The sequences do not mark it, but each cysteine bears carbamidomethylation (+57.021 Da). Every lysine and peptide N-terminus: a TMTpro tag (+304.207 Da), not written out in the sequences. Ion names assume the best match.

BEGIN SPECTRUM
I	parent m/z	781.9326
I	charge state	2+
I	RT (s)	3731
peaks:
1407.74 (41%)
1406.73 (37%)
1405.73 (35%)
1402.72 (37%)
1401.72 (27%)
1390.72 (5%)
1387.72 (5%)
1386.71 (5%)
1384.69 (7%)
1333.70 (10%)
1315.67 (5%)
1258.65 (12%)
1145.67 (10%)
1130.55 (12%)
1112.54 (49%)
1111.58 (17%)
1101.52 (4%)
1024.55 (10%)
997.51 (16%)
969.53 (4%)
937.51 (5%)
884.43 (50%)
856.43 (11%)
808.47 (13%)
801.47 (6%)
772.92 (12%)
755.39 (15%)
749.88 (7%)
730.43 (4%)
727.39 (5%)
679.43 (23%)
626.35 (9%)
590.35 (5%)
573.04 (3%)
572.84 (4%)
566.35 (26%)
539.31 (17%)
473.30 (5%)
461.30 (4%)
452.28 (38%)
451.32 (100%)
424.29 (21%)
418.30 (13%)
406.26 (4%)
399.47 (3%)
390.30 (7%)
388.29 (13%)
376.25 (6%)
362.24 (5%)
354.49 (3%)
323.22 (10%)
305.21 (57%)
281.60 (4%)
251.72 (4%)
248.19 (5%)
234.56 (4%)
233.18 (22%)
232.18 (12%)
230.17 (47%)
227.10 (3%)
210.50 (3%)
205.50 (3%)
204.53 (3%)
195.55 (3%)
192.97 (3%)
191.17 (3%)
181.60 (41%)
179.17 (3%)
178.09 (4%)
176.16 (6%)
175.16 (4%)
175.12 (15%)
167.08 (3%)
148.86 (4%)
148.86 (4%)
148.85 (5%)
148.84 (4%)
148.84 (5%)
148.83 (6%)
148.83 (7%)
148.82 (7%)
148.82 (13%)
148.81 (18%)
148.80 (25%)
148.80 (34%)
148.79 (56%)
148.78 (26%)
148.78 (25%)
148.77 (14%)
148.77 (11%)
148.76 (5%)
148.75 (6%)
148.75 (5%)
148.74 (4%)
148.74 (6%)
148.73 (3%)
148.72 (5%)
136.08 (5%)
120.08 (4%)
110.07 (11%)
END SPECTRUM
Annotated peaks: {"451.32": "y1", "566.35": "y2", "679.43": "y3", "808.47": "y4", "937.51": "y5", "1024.55": "y6", "1111.58": "y7", "452.28": "b1", "539.31": "b2", "626.35": "b3", "755.39": "b4", "884.43": "b5", "997.51": "b6", "1112.54": "b7", "424.29": "a1", "727.39": "a4", "856.43": "a5", "772.92": "p-H2O 2+", "120.08": "Imm-F", "305.21": "cleaved tag"}
Top hit: FSSEELDK 0.99
PTMs: only the fixed ones; Formula: C57[13C]14H113N11[15N]4O23; Calculated mass: 1561.8485 Da; Error: +1.4 ppm; Matched intensity: 37%; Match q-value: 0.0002; Source protein: Alpha-2-macroglobulin receptor-associated protein (Lrpap1, P55302)

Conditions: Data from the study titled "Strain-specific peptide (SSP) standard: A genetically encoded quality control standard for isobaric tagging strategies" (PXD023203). The biological source of the sample is Mus musculus. A TMTpro 16-plex reference sample built from liver proteomes of eight genetically divergent mouse strains serves as a standard to measure reporter-ion interference, using peptides carrying strain-specific missense variants. The same mixed standard was injected in triplicate with three acquisition methods (high-resolution MS2, SPS-MS3, real-time-search MS3), each with and without FAIMS ion mobility. Digest: trypsin. Instrument and fragmentation method: Orbitrap Eclipse, HCD.